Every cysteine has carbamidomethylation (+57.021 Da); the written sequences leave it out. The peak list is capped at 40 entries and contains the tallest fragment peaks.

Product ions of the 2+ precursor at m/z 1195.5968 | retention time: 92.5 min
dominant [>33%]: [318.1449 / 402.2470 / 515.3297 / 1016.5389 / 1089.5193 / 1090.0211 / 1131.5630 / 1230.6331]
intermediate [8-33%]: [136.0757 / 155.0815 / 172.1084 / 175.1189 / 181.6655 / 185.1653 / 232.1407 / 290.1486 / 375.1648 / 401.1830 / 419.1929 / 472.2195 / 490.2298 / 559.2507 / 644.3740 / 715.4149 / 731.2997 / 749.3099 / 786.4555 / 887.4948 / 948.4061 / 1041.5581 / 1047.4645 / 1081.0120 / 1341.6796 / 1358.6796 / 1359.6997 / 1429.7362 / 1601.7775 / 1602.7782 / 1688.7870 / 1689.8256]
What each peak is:
175.1189,y1 +R
232.1407,y2 +G
402.2470,y4 +GL
515.3297,y5 +I
644.3740,y6 +E
715.4149,y7 +A
887.4948,y9 +TA
1016.5389,y10 +E
1131.5630,y11 +D
1230.6331,y12 +V
1358.6796,y13 +Q
1429.7362,y14 +A
1601.7775,y16 +GD
1089.5193,y22 2+
1081.0120,y22-NH3 2+
185.1653,a2
155.0815,int PG
318.1449,int PGY
419.1929,int PGYT
490.2298,int PGYTA
136.0757,immonium Y
1090.0211,y22 2+ iso1
1602.7782,y16 iso1
Rank 1: LVPGYTASGDAQVDETAAEIGLGR 0.99
Elemental formula: C102H164N28O38; Monoisotopic mass: 2389.1761 Da; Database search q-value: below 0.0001; Protein: Uncharacterized protein Rv0877 (Rv0877, P9WKR3); Protein positions: 133-156

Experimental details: The specimen is from Mycobacterium tuberculosis H37Rv. Digestion was done with trypsin. The mass spectrometer used for acquisition was Orbitrap Eclipse.